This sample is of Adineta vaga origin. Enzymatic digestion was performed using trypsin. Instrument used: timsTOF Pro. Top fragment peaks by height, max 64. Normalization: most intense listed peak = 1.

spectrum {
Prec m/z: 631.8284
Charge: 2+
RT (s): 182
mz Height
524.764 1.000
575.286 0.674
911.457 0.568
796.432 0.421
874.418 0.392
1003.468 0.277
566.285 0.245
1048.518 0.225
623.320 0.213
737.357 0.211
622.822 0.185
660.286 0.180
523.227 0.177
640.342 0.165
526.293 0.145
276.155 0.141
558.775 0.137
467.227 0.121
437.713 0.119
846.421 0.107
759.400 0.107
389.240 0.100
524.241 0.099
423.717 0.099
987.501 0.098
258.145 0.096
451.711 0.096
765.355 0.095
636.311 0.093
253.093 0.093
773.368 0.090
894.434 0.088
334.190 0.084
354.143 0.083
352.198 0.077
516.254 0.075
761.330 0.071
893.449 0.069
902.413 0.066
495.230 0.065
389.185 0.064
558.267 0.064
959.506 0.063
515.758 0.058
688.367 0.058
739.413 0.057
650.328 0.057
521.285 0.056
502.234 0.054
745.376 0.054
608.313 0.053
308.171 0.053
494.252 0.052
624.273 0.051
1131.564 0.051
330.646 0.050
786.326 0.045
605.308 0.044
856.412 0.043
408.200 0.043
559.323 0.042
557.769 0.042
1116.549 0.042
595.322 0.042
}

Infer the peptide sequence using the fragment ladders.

In neutral form, the 2+ precursor at m/z 631.8284 has a mass of 1261.642 Da.

y series (read from the C-terminus; start 19.018, water plus a proton):
y2 276.155: +257.137 = possibly E + K, or R + T
y3 389.240: +113.085 = L/I
y4 526.293: +137.053 = H
y5 640.342: +114.049 = N
y6 739.413: +99.071 = V
y7 796.432: +57.019 = G
y8 911.457: +115.025 = D
y9 1048.518: +137.061 = H
Last y ion to MH+: 214.13 = possibly L/I + T

b fragments, read from the N-terminus, starting with one proton (1.007):
b 352.198: +351.191 = unidentified residues
b 467.227: +115.029 = D
b 524.241: +57.014 = G
b 623.320: +99.079 = V
b 737.357: +114.037 = N
b 874.418: +137.061 = H
b 987.501: +113.083 = L/I
b 1116.549: +129.048 = E
How far from the last b ion to MH+ minus water? 128.09 = K

From these steps alone: [214.13]HDGVNHLEK. Read L as L or I.

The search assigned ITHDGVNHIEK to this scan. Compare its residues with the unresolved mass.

214.13: IT, 214.132 by calculation
Peptide mass: 1261.641 Da (calculated).

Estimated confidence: 99%
Interpreted peaks:
- 253.09: int HD
- 258.15: y2-H2O
- 276.16: y2
- 334.19: b3-H2O
- 352.20: b3
- 354.14: int THD
- 389.24: y3
- 408.20: int GVNH
- 437.71: b8(2+)
- 467.23: b4
- 494.25: b9(2+)
- 515.76: y9-H2O(2+)
- 516.25: y9-NH3(2+)
- 524.24: b5
- 524.76: y9(2+)
- 526.29: y4
- 558.78: b10(2+)
- 566.29: y10-H2O(2+)
- 575.29: y10(2+)
- 595.32: a6
- 605.31: b6-H2O
- 622.82: parent-H2O(2+)
- 623.32: b6
- 640.34: y5
- 737.36: b7
- 739.41: y6
- 796.43: y7
- 846.42: a8
- 856.41: b8-H2O
- 874.42: b8
- 893.45: y8-H2O
- 894.43: y8-NH3
- 911.46: y8
- 959.51: a9
- 987.50: b9
- 1048.52: y9
- 1116.55: b10
- 1131.56: y10-H2O